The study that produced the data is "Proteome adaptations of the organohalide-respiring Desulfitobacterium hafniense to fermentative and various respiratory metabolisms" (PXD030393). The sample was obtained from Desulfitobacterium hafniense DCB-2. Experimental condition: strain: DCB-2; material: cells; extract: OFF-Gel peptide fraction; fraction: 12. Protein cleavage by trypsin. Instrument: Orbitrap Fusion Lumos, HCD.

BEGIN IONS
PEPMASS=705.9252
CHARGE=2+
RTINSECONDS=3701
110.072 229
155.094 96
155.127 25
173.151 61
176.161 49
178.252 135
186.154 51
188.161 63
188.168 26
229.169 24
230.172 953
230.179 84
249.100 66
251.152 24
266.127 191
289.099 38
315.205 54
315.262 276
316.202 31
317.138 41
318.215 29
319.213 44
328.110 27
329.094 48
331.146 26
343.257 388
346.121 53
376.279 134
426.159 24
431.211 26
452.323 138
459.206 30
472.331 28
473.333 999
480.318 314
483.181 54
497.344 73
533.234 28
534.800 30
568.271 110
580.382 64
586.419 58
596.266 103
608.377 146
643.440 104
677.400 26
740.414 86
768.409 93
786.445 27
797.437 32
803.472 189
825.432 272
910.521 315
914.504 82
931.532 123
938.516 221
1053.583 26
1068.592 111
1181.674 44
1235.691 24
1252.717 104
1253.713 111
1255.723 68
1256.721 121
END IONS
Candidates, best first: {"[+229.1629]-LHQC[+57.0215]GLPK[+229.1629]": "firm, 99%"}
Calculated monoisotopic mass: 1409.8219 Da | Error: +9.9 ppm | Explained intensity: 76% | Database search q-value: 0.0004 | From protein: DNA-directed RNA polymerase subunit beta' (rpoC, Q250N9) | Residues: 358-365 | Precursor neutral mass: 1409.836 Da
Ion assignments: 376.279 = y1+ +K[+229.1629] | 473.333 = y2+ +P | 586.419 = y3+ +L | 643.440 = y4+ +G | 803.472 = y5+ +C[+57.0215] | 931.532 = y6+ +Q | 1068.592 = y7+ +H | 534.800 = y7++ | 343.257 = b1+ +[+229.1629]-L | 480.318 = b2+ +H | 608.377 = b3+ +Q | 768.409 = b4+ +C[+57.0215] | 825.432 = b5+ +G | 938.516 = b6+ +L | 786.445 = y5-NH3+ | 914.504 = y6-NH3+ | 315.262 = a1+ | 452.323 = a2+ | 580.382 = a3+ | 740.414 = a4+ | 797.437 = a5+ | 910.521 = a6+ | 266.127 = int. HQ | 289.099 = int. QC[+57.0215] | 331.146 = int. C[+57.0215]GL | 346.121 = int. QC[+57.0215]G | 426.159 = int. HQC[+57.0215] | 459.206 = int. QC[+57.0215]GL | 483.181 = int. HQC[+57.0215]G | 110.072 = immonium H | 230.172 = tag ion